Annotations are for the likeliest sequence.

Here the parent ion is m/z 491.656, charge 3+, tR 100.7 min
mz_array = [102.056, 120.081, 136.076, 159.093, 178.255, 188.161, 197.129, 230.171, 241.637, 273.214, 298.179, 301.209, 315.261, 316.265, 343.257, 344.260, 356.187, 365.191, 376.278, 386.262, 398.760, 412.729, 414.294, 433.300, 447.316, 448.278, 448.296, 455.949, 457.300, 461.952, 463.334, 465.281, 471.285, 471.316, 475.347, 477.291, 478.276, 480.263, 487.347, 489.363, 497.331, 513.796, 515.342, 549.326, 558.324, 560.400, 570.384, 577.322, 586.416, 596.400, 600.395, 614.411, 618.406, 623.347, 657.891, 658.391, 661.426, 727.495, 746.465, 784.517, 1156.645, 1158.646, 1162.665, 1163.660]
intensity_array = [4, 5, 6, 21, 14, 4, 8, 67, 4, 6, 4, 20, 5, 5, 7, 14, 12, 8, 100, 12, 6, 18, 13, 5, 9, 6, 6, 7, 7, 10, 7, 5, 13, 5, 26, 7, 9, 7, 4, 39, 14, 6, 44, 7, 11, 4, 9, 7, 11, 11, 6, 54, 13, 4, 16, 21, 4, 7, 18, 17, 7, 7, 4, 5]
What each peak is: 102.056 [Imm-E]; 230.171 [cleaved tag]; 273.214 [a1]; 301.209 [b1]; 376.278 [y1]; 414.294 [b2]; 487.347 [a3]; 489.363 [y2]; 497.331 [b3-H2O]; 515.342 [b3]; 586.416 [a4]; 596.400 [b4-H2O]; 600.395 [y3-H2O]; 614.411 [b4]; 618.406 [y3]; 727.495 [b5]; 746.465 [y5]; 784.517 [b6]
Interpretation: (tmt)-ALTVLGAEIK(tmt) (confident, 99%)
PTMs: a TMT 6/10/11-plex tag on the N-terminus and a TMT 6/10/11-plex tag on K10 | Calculated monoisotopic mass: 1471.9380 Da | Matched intensity: 53% | Bonds covered: 9 of 9 | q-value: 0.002 | Source protein: Ribosomal RNA small subunit methyltransferase G (rsmG, Q24MA0) | Protein positions: 188-197 | Order not fixed by the main ion series: none

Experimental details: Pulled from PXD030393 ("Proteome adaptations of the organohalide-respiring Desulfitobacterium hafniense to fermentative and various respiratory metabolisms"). The sample comes from Desulfitobacterium hafniense DCB-2. The sample: strain: DCB-2; material: cells; extract: OFF-Gel peptide fraction; fraction: 07. The proteins were cleaved with trypsin. Peptides were fragmented with HCD and the spectra were recorded on Orbitrap Fusion Lumos.